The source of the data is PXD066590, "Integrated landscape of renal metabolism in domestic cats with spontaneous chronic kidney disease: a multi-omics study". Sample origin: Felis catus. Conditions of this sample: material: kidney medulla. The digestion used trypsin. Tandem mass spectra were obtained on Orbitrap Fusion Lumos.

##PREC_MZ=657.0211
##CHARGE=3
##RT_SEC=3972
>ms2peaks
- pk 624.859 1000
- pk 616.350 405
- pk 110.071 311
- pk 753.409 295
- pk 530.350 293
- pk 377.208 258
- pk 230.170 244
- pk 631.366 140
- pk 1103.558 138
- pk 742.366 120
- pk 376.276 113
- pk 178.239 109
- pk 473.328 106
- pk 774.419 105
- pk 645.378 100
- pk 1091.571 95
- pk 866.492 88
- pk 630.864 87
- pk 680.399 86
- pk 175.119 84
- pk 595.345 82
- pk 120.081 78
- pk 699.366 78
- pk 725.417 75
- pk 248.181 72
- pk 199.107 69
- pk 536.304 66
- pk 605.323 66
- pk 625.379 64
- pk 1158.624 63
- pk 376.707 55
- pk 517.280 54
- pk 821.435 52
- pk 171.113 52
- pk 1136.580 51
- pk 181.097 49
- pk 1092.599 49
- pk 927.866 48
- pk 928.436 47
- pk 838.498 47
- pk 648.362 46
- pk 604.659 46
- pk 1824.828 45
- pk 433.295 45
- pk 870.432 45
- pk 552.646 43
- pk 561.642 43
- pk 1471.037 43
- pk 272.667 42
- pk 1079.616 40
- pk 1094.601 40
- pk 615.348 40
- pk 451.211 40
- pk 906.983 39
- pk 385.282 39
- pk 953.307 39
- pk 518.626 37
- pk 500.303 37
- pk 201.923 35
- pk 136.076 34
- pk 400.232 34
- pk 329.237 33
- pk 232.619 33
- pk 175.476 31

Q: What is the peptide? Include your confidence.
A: (+229.16)-GETVHIPTMEN(+0.98)GPK(+229.16) (0.99)

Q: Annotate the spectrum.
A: y1 = 376.276, y2 = 473.328, y3 = 530.350, y4 = 645.378, y5 = 774.419, y8 = 1103.558, b3 = 517.280, b4 = 616.350, b5 = 753.409, b5++ = 377.208, b6 = 866.492, a5 = 725.417, a6 = 838.498, Imm-H = 110.071, intact tag = 230.170